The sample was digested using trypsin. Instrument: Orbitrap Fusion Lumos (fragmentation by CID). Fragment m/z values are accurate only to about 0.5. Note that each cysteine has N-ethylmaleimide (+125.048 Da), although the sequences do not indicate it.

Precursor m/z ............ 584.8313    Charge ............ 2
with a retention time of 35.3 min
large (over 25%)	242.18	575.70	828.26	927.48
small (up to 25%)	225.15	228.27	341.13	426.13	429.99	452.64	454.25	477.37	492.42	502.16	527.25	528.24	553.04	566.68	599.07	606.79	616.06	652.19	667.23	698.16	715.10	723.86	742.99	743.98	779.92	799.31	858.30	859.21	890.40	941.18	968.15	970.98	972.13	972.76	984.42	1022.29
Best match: IQVIVNPEEK
Probability correct: 99%
Modified residues: none
Chemical formula: C52H89N13O17
Mass error: -1.6 ppm
Backbone bonds with an ion: 6 of 9
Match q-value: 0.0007
Measured neutral mass: 1167.648 Da
Ion assignments:
  502.16 y4
  616.06 y5
  715.10 y6
  828.26 y7
  927.48 y8
  242.18 b2
  341.13 b3
  454.25 b4
  553.04 b5
  667.23 b6
  1022.29 b9
  599.07 y5-NH3
  698.16 y6-NH3
  225.15 b2-NH3
  426.13 a4
  575.70 p-H2O++